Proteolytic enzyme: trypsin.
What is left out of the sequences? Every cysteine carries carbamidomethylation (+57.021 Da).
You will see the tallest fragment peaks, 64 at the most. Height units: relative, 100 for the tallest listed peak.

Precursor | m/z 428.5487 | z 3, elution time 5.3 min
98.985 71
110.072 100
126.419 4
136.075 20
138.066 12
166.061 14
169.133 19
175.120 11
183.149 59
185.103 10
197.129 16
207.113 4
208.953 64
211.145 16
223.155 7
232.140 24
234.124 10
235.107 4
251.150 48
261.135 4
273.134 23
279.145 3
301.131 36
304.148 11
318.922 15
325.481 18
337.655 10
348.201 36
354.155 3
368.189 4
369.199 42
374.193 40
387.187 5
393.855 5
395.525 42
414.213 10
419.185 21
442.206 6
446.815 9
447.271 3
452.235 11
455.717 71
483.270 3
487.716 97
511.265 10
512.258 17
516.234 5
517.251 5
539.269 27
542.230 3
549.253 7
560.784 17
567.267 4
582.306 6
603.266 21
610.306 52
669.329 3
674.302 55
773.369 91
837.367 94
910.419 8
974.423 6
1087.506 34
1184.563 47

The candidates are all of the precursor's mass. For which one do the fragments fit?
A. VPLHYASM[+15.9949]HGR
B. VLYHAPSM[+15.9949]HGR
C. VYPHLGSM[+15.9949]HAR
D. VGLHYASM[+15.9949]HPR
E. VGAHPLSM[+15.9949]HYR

The peptide is VPLHYASM[+15.9949]HGR (A). Matched ions (b and y): 16 for A, 7 for B, 4 for C, 2 for D and 2 for E.

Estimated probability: 0.99
Fragment matches: 175.12: y1, 232.14: y2, 369.20: y3, 185.10: y3(2+), 516.23: y4, 603.27: y5, 674.30: y6, 337.66: y6(2+), 837.37: y7, 419.19: y7(2+), 974.42: y8, 487.72: y8(2+), 325.48: y8(3+), 1087.51: y9, 1184.56: y10, 395.53: y10(3+), 197.13: b2, 447.27: b4, 452.24: y4-CH4SO, 539.27: y5-CH4SO, 610.31: y6-CH4SO, 773.37: y7-CH4SO, 387.19: y7-CH4SO(2+), 455.72: y8-CH4SO(2+), 169.13: a2, 183.15: int. PL-CO, 207.11: int. YA-CO, 211.15: int. PL, 223.16: int. LH-CO, 235.11: int. YA, 251.15: int. LH, 273.13: int. HY-CO, 301.13: int. HY, 348.20: int. PLH, 414.21: int. LHY, 511.27: int. PLHY, 582.31: int. PLHYA, 110.07: imm. H, 136.08: imm. Y